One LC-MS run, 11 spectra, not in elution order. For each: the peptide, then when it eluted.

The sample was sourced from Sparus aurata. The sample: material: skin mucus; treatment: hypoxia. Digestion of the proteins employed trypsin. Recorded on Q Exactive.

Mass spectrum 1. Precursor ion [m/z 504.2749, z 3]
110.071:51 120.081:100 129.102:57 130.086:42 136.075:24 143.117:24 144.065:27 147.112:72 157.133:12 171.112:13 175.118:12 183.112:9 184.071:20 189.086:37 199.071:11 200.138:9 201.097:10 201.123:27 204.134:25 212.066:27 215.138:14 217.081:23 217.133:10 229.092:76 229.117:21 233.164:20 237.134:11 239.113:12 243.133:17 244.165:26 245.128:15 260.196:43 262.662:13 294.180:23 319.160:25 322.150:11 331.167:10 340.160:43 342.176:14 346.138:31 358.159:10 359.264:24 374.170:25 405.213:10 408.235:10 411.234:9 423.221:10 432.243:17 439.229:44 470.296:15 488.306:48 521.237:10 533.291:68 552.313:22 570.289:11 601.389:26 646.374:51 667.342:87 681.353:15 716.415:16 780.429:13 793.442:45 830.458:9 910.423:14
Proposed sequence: TTHVLENDLEVLK
Reliability: confident
Other possibilities: n/a
Assignments:
* 147.112 = y1
* 129.102 = y1-H2O
* 110.071 = imm H
* 488.306 = y4
* 439.229 = b4
* 340.160 = b3
* 260.196 = y2
* 130.086 = y1-NH3
* 601.389 = y5
* 359.264 = y3
* 552.313 = b5
* 716.415 = y6
* 470.296 = y4-H2O
* 681.353 = b6
* 910.423 = b8
* 322.150 = b3-H2O
* 358.159 = DLE internal
* 830.458 = y7
* 411.234 = a4
Likely co-fragmented peptide: NNIPFEFK/2 at m/z 504.76, with b2 229.092, y2 294.180, b3 342.176, y3 423.221, y4 570.289, y5 667.342, y6 780.429
RT: 81.9 min

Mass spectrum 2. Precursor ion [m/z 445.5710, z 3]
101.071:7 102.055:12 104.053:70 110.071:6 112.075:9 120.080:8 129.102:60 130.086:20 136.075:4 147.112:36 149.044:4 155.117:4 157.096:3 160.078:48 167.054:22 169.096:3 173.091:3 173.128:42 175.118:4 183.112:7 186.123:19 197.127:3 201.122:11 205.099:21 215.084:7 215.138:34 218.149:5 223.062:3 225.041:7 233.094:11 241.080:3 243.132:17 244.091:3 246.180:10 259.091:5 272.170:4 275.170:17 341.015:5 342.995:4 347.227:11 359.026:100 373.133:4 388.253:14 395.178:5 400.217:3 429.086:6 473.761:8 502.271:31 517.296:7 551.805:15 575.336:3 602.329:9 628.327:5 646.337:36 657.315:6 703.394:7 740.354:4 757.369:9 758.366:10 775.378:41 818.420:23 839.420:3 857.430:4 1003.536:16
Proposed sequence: MTVGKDQEVTVK
Reliability: confident
Other possibilities: n/a
Assignments:
* 104.053 = imm M
* 129.102 = y1-H2O
* 147.112 = y1
* 215.138 = y4-NH3(2+)
* 502.271 = y9(2+)
* 818.420 = y7
* 205.099 = a2
* 130.086 = y1-NH3
* 1003.536 = y9
* 551.805 = y10(2+)
* 102.055 = imm E
* 347.227 = y3
* 233.094 = b2
* 246.180 = y2
* 602.329 = y11(2+)
* 473.761 = y8(2+)
* 215.084 = b2-H2O
* 101.071 = imm Q
* 703.394 = y6
* 373.133 = DQE internal
* 575.336 = y5
* 400.217 = VGKD internal
RT: 24.7 min

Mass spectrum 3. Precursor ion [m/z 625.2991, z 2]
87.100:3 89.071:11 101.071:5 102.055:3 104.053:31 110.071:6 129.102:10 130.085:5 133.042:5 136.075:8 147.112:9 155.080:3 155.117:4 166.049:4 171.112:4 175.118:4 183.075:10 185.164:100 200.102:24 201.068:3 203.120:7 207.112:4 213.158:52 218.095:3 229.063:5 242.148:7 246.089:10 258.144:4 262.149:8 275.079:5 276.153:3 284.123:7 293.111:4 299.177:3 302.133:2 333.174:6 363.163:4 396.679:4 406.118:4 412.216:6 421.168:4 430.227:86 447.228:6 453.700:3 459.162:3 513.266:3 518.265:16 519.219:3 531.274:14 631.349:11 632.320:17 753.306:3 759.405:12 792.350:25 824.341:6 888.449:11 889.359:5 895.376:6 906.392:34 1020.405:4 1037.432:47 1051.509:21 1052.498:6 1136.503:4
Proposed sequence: LVMNC[Carbamidomethyl]TTPGEK
Reliability: confident
Other possibilities: n/a
Assignments:
* 185.164 = a2
* 430.227 = y4
* 213.158 = b2
* 1037.432 = y9
* 906.392 = y8
* 104.053 = imm M
* 792.350 = y7
* 632.320 = y6
* 531.274 = y5
* 246.089 = MN internal
* 129.102 = y1-H2O
* 147.112 = y1
* 284.123 = PGE internal
* 333.174 = y3
* 412.216 = y4-H2O
* 130.085 = y1-NH3
* 133.042 = imm C(cam)
* 275.079 = NC[Carbamidomethyl] internal
* 889.359 = y8-NH3
* 1136.503 = y10
* 406.118 = MNC[Carbamidomethyl] internal
* 396.679 = y7(2+)
* 1020.405 = y9-NH3
* 258.144 = y2-H2O
* 276.153 = y2
* 155.080 = PG internal
* 102.055 = imm E
* 453.700 = y8(2+)
* 218.095 = MN-CO internal
* 513.266 = y5-H2O
* 519.219 = y9(2+)
RT: 31.9 min

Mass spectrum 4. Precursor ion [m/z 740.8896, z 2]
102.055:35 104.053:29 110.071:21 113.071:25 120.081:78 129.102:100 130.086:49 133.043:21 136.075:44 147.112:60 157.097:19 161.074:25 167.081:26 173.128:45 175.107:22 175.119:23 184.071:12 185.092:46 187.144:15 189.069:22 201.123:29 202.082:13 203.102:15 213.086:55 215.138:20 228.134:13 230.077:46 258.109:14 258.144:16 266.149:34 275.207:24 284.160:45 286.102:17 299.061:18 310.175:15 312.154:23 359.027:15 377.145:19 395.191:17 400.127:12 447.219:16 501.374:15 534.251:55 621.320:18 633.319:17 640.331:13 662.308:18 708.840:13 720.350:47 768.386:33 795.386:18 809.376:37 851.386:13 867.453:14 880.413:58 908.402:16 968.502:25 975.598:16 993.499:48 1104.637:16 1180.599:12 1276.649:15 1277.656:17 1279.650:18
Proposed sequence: NDFENNFVLIKK
Reliability: fairly confident
Other possibilities: n/a
Assignments:
* 129.102 = y1-H2O
* 120.081 = imm F
* 147.112 = y1
* 130.086 = y1-NH3
* 230.077 = b2
* 102.055 = imm E
* 275.207 = y2
* 377.145 = b3
* 975.598 = y8
* 1104.637 = y9
* 501.374 = y4
* 202.082 = a2
RT: 84.4 min

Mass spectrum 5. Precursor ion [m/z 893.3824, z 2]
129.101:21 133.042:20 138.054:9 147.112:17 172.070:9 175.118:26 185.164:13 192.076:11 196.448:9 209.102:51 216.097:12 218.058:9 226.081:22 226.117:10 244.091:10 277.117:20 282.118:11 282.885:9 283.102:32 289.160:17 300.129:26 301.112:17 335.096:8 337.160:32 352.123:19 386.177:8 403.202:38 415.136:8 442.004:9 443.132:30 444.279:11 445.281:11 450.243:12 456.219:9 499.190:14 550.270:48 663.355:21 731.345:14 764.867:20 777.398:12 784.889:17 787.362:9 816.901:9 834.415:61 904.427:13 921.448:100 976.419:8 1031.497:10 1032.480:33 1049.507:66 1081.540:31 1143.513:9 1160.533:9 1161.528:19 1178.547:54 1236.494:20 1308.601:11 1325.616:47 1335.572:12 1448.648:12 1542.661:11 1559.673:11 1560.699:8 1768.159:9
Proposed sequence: ENGC[Carbamidomethyl]FEQSGNLFNNR
Reliability: confident
Other possibilities: n/a
Assignments:
* 921.448 = y8
* 1049.507 = y9
* 834.415 = y7
* 1178.547 = y10
* 550.270 = y4
* 1325.616 = y11
* 403.202 = y3
* 1032.480 = y9-NH3
* 283.102 = b3-H2O
* 443.132 = b4-H2O
* 175.118 = y1
* 226.081 = b2-H2O
* 663.355 = y5
* 133.042 = imm C(cam)
* 277.117 = FE internal
* 1236.494 = b11
* 1161.528 = y10-NH3
* 289.160 = y2
* 301.112 = b3
* 904.427 = y8-NH3
* 777.398 = y6
* 216.097 = a2
* 1542.661 = y13
* 1031.497 = y9-H2O
* 244.091 = b2
* 1160.533 = y10-H2O
* 172.070 = NG internal
* 218.058 = GC[Carbamidomethyl] internal
* 386.177 = y3-NH3
RT: 74.4 min

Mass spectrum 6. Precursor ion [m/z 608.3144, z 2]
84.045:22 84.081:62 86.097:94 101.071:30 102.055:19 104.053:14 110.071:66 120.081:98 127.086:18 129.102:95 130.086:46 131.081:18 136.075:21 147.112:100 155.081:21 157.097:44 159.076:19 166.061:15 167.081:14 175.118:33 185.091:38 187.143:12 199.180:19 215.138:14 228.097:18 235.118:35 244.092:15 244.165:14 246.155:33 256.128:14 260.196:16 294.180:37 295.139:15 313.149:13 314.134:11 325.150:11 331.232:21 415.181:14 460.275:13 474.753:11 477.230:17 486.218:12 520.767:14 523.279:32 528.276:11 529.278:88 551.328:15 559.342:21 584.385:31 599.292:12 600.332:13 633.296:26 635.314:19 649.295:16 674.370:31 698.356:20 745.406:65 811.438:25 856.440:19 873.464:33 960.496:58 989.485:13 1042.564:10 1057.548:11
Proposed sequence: TGPSQADVEAIK
Reliability: confident
Other possibilities: n/a
Assignments:
* 147.112 = y1
* 129.102 = y1-H2O
* 86.097 = imm L/I
* 529.278 = y10(2+)
* 745.406 = y7
* 84.081 = imm K-NH3
* 960.496 = y9
* 130.086 = y1-NH3
* 873.464 = y8
* 674.370 = y6
* 101.071 = imm Q
* 84.045 = imm E-H2O
* 331.232 = y3
* 559.342 = y5
* 159.076 = b2
* 102.055 = imm E
* 856.440 = y8-NH3
* 131.081 = a2
* 260.196 = y2
* 295.139 = PSQ-H2O internal
* 256.128 = b3
* 415.181 = ADVE internal
* 520.767 = y10-NH3(2+)
* 460.275 = y4
* 313.149 = PSQ internal
* 1057.548 = y10
* 325.150 = b4-H2O
RT: 37.1 min

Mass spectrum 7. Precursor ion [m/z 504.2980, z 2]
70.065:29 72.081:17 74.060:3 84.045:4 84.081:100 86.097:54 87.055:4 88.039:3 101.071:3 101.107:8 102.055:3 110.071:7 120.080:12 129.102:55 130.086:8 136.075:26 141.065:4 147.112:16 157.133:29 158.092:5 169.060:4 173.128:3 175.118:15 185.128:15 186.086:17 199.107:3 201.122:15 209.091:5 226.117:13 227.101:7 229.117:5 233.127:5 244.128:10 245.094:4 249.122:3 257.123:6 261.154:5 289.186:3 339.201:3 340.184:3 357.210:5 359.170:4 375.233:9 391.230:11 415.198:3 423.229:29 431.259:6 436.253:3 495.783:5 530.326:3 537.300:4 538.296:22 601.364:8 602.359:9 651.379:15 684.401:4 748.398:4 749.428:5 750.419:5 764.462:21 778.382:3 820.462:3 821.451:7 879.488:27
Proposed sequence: KDLLYSIR
Reliability: confident
Other possibilities: n/a
Assignments:
* 84.081 = imm K-NH3
* 86.097 = imm L/I
* 879.488 = y7
* 136.075 = imm Y
* 538.296 = y4
* 764.462 = y6
* 175.118 = y1
* 651.379 = y5
* 226.117 = b2-H2O
* 244.128 = b2
* 375.233 = y3
* 101.107 = a1
* 227.101 = b2-NH3
* 158.092 = y1-NH3
* 495.783 = precursor-NH3(2+)
* 357.210 = b3
* 88.039 = imm D
* 340.184 = b3-NH3
* 339.201 = b3-H2O
Likely co-fragmented peptide: ALANVTFAAK/2 at m/z 503.29, with y1 147.112, b2 185.128, y3 289.186, y4 436.253, y5 537.300, y8 821.451
RT: 55.1 min

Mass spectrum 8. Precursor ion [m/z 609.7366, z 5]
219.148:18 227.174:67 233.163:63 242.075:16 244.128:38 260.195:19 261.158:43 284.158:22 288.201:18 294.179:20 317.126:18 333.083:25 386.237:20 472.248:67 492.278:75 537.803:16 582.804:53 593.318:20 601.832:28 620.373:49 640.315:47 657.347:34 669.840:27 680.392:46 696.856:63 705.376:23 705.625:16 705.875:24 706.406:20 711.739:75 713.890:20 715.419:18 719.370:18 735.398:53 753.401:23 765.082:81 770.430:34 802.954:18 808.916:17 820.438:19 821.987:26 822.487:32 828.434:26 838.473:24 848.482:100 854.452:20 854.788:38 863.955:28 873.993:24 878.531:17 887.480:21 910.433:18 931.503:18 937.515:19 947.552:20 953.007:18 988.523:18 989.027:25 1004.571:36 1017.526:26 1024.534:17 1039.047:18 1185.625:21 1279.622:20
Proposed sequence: LIFDGVRKPVSAQQLLDC[Carbamidomethyl]GVLDKPTFK
Reliability: confident
Other possibilities: n/a
Assignments:
* 848.482 = y7
* 492.278 = y4
* 227.174 = b2
* 696.856 = y12(2+)
* 735.398 = y6
* 582.804 = y10(2+)
* 620.373 = y5
* 640.315 = y11(2+)
* 1004.571 = y9
* 770.430 = b14(2+)
* 333.083 = DC[Carbamidomethyl]G internal
* 753.401 = y13(2+)
* 284.158 = PVS internal
* 947.552 = y8
* 294.179 = y2
* 1279.622 = y11
* 706.406 = b13(2+)
* 317.126 = C[Carbamidomethyl]GV internal
* 808.916 = y14-NH3(2+)
RT: 141.0 min

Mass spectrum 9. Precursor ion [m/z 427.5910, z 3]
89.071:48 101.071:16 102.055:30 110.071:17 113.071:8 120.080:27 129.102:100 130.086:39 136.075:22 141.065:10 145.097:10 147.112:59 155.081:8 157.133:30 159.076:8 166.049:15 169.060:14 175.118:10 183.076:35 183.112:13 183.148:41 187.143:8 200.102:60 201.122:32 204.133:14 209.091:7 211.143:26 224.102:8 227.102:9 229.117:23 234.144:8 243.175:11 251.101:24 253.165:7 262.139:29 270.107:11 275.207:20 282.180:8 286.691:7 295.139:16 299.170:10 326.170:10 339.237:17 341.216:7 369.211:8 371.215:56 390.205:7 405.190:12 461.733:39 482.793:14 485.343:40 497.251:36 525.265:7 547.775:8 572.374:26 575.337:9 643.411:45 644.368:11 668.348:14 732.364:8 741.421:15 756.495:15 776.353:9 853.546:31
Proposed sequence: AQVEPLASPLKK
Reliability: confident
Other possibilities: n/a
Assignments:
* 129.102 = y1-H2O
* 200.102 = b2
* 147.112 = y1
* 643.411 = y6
* 485.343 = y4
* 130.086 = y1-NH3
* 183.076 = b2-NH3
* 853.546 = y8
* 102.055 = imm E
* 572.374 = y5
* 275.207 = y2
* 339.237 = PLK internal
* 101.071 = imm Q
* 756.495 = y7
* 482.793 = y9-H2O(2+)
* 243.175 = y4(2+)
* 299.170 = b3
* 326.170 = VEP internal
* 282.180 = PLA internal
* 369.211 = PLAS internal
* 286.691 = y5(2+)
* 525.265 = b5
RT: 38.7 min

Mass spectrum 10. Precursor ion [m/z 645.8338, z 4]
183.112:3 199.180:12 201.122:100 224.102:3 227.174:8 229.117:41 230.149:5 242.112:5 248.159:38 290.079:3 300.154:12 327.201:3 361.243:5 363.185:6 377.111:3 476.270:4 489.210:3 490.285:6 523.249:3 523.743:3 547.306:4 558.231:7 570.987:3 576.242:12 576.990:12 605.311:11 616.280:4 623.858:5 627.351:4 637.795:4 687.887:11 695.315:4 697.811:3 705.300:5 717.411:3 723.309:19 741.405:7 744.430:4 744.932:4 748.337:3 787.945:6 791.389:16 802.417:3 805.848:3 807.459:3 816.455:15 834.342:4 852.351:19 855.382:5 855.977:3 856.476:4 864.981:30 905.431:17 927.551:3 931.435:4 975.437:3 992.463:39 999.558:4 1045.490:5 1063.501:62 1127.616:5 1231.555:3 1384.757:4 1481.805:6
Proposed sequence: KAC[Carbamidomethyl]ESFEPGSIQYRPIGIALDTK
Reliability: confident
Other possibilities: n/a
Assignments:
* 248.159 = y2
* 864.981 = y16(2+)
* 723.309 = b6
* 852.351 = b7
* 816.455 = y15(2+)
* 576.242 = b5
* 576.990 = y16(3+)
* 687.887 = y12(2+)
* 558.231 = b5-H2O
* 787.945 = y14(2+)
* 363.185 = y3
* 623.858 = y11(2+)
* 230.149 = y2-H2O
* 705.300 = b6-H2O
* 242.112 = PGS internal
* 856.476 = y16-NH3(2+)
* 547.306 = y5
* 744.932 = y13(2+) M+1
* 695.315 = a6
* 476.270 = y4
* 834.342 = b7-H2O
* 744.430 = y13(2+)
* 855.977 = y16-H2O(2+)
* 377.111 = C[Carbamidomethyl]ES internal
* 489.210 = b4
* 183.112 = b2-NH3
* 927.551 = y9
* 717.411 = y7
* 224.102 = PGS-H2O internal
Likely co-fragmented peptide: DIASNWDELTK/2 at m/z 646.31, with b2 229.117, b3 300.154, y3 361.243, y4 490.285, y5 605.311, y6 791.389, y7 905.431, y8 992.463, y9 1063.501
RT: 105.8 min

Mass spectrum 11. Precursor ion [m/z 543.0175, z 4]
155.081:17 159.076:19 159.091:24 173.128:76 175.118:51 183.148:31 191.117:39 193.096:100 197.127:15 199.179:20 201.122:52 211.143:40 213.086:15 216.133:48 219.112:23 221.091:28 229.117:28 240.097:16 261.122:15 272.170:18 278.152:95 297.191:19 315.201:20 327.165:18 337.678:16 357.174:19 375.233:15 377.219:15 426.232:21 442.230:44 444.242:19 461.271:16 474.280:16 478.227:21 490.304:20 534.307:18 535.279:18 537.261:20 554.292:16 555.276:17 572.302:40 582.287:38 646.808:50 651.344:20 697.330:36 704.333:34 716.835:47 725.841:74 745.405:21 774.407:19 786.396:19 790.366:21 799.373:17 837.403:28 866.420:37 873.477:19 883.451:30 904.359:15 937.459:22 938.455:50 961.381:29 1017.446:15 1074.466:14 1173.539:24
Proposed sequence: SKVEQFGTEEDRASDLVMK
Reliability: confident
Other possibilities: n/a
Assignments:
* 278.152 = y2
* 725.841 = y13(2+)
* 646.808 = y11(2+)
* 216.133 = b2
* 716.835 = y13-H2O(2+)
* 572.302 = b5
* 582.287 = y10(2+)
* 697.330 = y12(2+)
* 426.232 = b4-H2O
* 790.366 = y14-H2O(2+)
* 490.304 = y4
* 315.201 = b3
* 357.174 = VEQ internal
* 444.242 = b4
* 297.191 = b3-H2O
* 799.373 = y14(2+)
* 555.276 = b5-NH3
* 554.292 = b5-H2O
* 337.678 = y6-H2O(2+)
* 377.219 = y3
* 261.122 = y2-NH3
RT: 70.8 min